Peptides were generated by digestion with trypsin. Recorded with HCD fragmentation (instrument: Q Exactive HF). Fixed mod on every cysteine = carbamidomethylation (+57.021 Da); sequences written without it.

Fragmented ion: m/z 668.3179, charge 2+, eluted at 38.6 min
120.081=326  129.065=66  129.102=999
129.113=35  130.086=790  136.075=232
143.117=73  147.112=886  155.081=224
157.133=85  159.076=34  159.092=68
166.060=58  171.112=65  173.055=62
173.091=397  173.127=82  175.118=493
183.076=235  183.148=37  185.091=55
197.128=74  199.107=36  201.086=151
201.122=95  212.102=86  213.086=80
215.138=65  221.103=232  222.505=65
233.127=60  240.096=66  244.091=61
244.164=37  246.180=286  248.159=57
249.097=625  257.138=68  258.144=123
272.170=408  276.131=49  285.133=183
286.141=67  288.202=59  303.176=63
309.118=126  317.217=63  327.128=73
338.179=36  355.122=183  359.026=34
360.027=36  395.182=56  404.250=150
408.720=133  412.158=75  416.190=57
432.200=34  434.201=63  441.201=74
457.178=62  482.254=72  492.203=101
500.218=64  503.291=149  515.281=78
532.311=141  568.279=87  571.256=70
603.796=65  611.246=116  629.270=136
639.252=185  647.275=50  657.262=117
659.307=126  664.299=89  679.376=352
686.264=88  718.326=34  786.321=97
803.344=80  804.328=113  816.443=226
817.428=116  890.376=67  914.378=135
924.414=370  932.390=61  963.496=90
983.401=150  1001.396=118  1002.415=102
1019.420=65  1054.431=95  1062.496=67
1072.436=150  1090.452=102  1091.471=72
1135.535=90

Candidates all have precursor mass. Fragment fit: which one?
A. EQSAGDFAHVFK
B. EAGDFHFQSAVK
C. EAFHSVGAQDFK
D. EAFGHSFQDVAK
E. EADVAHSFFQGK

Pick B, EAGDFHFQSAVK. b and y ions matched to peaks: 2 for A, 19 for B, 5 for C, 8 for D and 5 for E.

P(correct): 0.99
Peak labels: 129.102 [y1-H2O]; 147.112 [y1]; 130.086 [y1-NH3]; 173.091 [a2]; 679.376 [y6]; 120.081 [imm. F]; 246.180 [y2]; 183.076 [b2-H2O]; 816.443 [y7]; 639.252 [b6-H2O]; 285.133 [int(FH)]; 355.122 [b4-H2O]; 201.086 [b2]; 404.250 [y4]; 1072.436 [b10-H2O]; 532.311 [y5]; 629.270 [a6]; 914.378 [b8-H2O]; 408.720 [y7++]; 659.307 [p-H2O++]; 258.144 [int(SAV)]; 1001.396 [b9-H2O]; 657.262 [b6]; 804.328 [b7]; 1090.452 [b10]; 786.321 [b7-H2O]; 1135.535 [y10]; 963.496 [y8]; 568.279 [y10++]; 515.281 [y5-NH3]; 143.117 [int(AV-CO)]; 482.254 [y8++]; 257.138 [int(FH-CO)]; 129.065 [int(AG)]; 240.096 [b3-H2O]; 603.796 [y11++]; 1019.420 [b9]; 171.112 [int(AV)]; 434.201 [int(FQSA)]; 317.217 [y3]; 173.055 [int(GD)]; 457.178 [int(GDFH)]; 932.390 [b8]; 244.091 [int(AGD)]; 276.131 [int(FQ)]; 432.200 [int(FHF)]; 159.076 [int(SA)]